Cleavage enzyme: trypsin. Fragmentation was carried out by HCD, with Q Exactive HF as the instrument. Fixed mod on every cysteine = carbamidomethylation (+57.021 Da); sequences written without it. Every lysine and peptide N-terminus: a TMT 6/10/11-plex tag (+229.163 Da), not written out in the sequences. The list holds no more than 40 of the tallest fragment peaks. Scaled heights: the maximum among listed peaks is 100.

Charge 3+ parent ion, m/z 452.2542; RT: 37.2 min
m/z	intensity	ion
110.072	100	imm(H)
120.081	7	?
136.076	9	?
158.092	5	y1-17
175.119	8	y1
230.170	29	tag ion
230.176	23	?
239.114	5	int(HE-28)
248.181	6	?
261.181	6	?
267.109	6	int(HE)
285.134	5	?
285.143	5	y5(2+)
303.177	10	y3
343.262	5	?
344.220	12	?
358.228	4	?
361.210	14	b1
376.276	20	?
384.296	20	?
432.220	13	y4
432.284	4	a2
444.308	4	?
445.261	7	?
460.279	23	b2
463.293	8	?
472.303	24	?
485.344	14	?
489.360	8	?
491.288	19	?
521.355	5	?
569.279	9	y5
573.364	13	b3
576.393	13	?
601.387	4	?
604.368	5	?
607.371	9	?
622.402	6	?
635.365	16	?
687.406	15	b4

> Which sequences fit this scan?
MVINVHEAGR
Chance of being right: 0.99

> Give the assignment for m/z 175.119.
The ion y1 gives the peak at m/z 175.119; it corresponds to the last residue (R), charge 1+.

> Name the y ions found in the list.
y1, y3, y4 and y5.